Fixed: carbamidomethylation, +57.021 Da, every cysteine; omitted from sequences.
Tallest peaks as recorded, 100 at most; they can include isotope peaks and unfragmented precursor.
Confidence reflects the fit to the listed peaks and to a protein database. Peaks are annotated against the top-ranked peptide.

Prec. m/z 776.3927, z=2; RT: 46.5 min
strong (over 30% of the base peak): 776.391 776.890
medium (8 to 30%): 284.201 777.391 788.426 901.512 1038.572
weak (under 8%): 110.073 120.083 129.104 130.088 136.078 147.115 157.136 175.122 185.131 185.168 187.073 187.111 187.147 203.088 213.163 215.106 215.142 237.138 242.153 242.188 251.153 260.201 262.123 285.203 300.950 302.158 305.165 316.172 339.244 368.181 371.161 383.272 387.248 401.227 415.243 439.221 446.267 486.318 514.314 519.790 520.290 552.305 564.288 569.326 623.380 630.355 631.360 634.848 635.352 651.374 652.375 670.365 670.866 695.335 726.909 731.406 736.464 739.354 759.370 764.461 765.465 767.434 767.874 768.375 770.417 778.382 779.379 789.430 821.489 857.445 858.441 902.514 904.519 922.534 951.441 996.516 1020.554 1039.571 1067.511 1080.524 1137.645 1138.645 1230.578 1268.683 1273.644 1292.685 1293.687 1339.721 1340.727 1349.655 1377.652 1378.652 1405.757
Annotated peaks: 175.122 y1 +R, 857.445 y6, 262.123 b2 +FN, 695.335 b5 +NYR, 1067.511 b8 +PQF, 1230.578 b9 +Y, 1377.652 b10 +F, 305.165 y2-NH3, 996.516 y7-NH3, 1273.644 y9-NH3, 1349.655 a10, 767.874 precursor-NH3++, 776.391 precursor++, 120.083 imm F, 136.078 imm Y, 768.375 precursor-NH3++ isotope, 776.890 precursor++ isotope, 777.391 precursor++ 2nd isotope, 858.441 y6 isotope, 1378.652 b10 isotope
Shortlist:
* FNNYRPQFYFR, 90%
Theoretical neutral mass: 1550.7419 Da
Share of listed intensity explained: 49%
Bond coverage: 5 of 10
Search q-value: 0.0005
From protein: Elongation factor Tu (tuf, A0A1D2KGU1)
Location: 324-334
Observed mass: 1550.771 Da
Order not fixed by the main ion series: F1-N2, N3-R5, P6-F8

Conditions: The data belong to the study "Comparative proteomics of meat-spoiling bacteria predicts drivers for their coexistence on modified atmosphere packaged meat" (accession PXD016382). Sample details: material: bacterial cells; medium: meat simulation medium; time: exponential growth phase. Proteolysis was carried out with trypsin. For these measurements the instrument was Q Exactive HF-X and fragmentation was done by HCD.